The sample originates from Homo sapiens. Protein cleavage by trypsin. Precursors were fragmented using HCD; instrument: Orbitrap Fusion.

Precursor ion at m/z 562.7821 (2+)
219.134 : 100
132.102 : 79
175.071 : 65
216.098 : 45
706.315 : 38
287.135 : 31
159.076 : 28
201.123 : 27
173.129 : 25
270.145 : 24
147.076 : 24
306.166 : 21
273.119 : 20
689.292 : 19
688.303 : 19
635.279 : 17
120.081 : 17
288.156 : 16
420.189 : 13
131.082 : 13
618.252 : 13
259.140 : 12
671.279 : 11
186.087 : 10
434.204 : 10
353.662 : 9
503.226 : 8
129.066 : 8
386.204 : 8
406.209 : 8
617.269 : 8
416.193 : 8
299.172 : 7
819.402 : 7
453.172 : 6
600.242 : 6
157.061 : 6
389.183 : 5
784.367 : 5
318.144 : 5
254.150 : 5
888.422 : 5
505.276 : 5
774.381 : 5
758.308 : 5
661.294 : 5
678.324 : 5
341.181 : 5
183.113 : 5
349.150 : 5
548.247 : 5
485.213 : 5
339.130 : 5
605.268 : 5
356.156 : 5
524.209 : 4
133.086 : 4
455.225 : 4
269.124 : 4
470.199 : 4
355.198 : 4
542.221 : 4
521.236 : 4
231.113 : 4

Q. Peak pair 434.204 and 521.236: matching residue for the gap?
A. The match is serine (S): gap 87.032, residue mass 87.032.

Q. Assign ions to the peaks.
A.
132.10: y1 +L
219.13: y2 +S
306.17: y3 +S
159.08: b2 +TG
216.10: b3 +G
287.14: b4 +A
434.20: b5 +F
521.24: b6 +S
635.28: b7 +N
706.32: b8 +A
819.40: b9 +L
201.12: y2-18
288.16: y3-18
269.12: b4-18
416.19: b5-18
503.23: b6-18
617.27: b7-18
618.25: b7-17
688.30: b8-18
689.29: b8-17
888.42: b10-18
131.08: a2
259.14: a4
406.21: a5
678.32: a8
129.07: int GA
147.08: int SS-28
157.06: int SS-18
175.07: int SS
186.09: int NA
273.12: int SNA
299.17: int NAL
349.15: int FSN
386.20: int SNAL
420.19: int AFSN
120.08: Imm-F

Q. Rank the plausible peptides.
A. TGGAFSNALSSL
Confidence: 99%

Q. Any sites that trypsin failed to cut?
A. None.